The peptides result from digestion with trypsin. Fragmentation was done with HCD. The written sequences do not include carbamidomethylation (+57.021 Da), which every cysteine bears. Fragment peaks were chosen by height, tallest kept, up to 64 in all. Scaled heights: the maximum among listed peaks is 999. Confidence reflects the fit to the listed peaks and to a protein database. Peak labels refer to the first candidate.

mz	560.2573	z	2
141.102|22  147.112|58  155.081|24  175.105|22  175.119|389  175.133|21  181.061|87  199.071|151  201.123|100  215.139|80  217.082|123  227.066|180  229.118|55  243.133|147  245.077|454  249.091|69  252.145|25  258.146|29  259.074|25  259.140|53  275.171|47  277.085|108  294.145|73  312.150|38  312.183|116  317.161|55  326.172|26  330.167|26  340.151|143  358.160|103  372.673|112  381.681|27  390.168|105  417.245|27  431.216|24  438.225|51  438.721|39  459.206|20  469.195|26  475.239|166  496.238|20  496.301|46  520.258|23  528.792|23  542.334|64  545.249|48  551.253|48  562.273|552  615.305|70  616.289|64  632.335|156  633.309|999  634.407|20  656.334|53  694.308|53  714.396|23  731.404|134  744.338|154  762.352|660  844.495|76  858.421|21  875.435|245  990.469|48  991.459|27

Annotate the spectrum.
y1 175.119
y3 475.239
y4 562.273
y5 633.309
y5(2+) 317.161
y6 762.352
y6(2+) 381.681
y7 875.435
y7(2+) 438.225
y8 990.469
b2 245.077
b3 358.160
y4-NH3 545.249
y5-H2O 615.305
y5-NH3 616.289
y6-H2O 744.338
y6-H2O(2+) 372.673
b2-H2O 227.066
b3-H2O 340.151
b4-H2O 469.195
a2 217.082
a3 330.167
p-H2O(2+) 551.253
int(DL-CO) 201.123
int(LE-CO) 215.139
int(DL) 229.118
int(LE) 243.133

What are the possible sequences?
EDLEASYHR
How sure: near certain
Other contenders: none found
Likely co-fragmented peptide: M[+15.9949]ELVSQAAQK/2 at m/z 560.78, with y1 147.112, y2 275.171, b2 277.085, b3 390.168, y4 417.245, y6 632.335, y7 731.404